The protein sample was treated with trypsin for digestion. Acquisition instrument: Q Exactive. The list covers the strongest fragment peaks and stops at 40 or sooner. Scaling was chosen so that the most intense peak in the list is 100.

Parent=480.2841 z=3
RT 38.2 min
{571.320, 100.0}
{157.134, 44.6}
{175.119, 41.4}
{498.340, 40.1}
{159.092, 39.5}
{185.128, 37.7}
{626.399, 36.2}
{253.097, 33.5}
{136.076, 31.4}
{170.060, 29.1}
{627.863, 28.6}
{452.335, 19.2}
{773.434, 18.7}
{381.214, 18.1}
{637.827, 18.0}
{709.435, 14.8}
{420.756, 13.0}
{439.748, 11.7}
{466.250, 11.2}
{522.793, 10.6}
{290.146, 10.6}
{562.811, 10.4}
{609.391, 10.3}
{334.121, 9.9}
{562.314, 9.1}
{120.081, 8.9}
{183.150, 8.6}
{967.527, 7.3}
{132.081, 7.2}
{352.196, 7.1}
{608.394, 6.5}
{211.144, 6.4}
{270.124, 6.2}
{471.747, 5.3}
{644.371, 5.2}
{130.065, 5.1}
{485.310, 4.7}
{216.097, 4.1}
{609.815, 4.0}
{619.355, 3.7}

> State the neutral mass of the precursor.
In daltons, 1437.830, from (m/z − 1.00728) × 3.

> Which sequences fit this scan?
{"ALLPLLDRKEDR": "firm"}

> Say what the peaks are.
571.320 → y9++
157.134 → a2
175.119 → y1
185.128 → b2
627.863 → y10++
381.214 → y9+++
466.250 → y7++
522.793 → y8++
290.146 → y2
562.811 → y9-NH3++
562.314 → y9-H2O++
183.150 → int LP-CO
352.196 → y5++
211.144 → int LP
619.355 → y10-NH3++